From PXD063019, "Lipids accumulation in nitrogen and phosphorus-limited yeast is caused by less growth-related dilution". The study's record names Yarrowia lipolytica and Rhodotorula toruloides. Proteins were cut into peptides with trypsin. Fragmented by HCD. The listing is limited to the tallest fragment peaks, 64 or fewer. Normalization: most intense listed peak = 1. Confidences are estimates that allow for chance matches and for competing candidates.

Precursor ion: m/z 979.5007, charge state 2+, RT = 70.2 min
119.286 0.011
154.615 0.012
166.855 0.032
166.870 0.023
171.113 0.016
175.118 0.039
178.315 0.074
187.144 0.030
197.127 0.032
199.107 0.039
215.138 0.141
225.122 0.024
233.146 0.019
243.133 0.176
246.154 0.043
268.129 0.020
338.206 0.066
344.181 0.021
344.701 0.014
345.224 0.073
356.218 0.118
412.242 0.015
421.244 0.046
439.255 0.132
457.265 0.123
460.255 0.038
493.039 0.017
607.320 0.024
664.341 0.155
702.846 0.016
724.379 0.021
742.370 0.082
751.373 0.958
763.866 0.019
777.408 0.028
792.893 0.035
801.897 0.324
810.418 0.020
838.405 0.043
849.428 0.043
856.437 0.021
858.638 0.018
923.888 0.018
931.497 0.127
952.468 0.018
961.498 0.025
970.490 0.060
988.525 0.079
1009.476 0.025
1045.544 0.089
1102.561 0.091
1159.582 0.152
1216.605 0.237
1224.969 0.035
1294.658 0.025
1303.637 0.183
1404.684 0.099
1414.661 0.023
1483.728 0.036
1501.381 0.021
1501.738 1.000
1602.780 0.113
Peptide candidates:
1. ELLTPTSGGGGGPGIGFDVAR 99%
Explained intensity: 88% | Bond coverage: 17 of 20 | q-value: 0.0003 | Order not shown by the fragments: E1-L2, P13-I15
Matched peaks: int. GI at 171.113, y1 at 175.118, int. TP at 199.107, a2 at 215.138, b2-H2O at 225.122, b2 at 243.133, y2 at 246.154, b3-H2O at 338.206, y3 at 345.224, b3 at 356.218, b4-H2O at 439.255, b4 at 457.265, y4 at 460.255, y5 at 607.320, y6 at 664.341, y16^2 at 702.846, y17-H2O^2 at 742.370, y17^2 at 751.373, y18-H2O^2 at 792.893, y18^2 at 801.897, y19-H2O^2 at 849.428, b9 at 856.437, y9 at 931.497, b11-H2O at 952.468, b11 at 970.490, y10 at 988.525, y11 at 1045.544, y12 at 1102.561, y13 at 1159.582, y14 at 1216.605, b15 at 1294.658, y15 at 1303.637, y16 at 1404.684, y17-H2O at 1483.728, y17 at 1501.738, y18 at 1602.780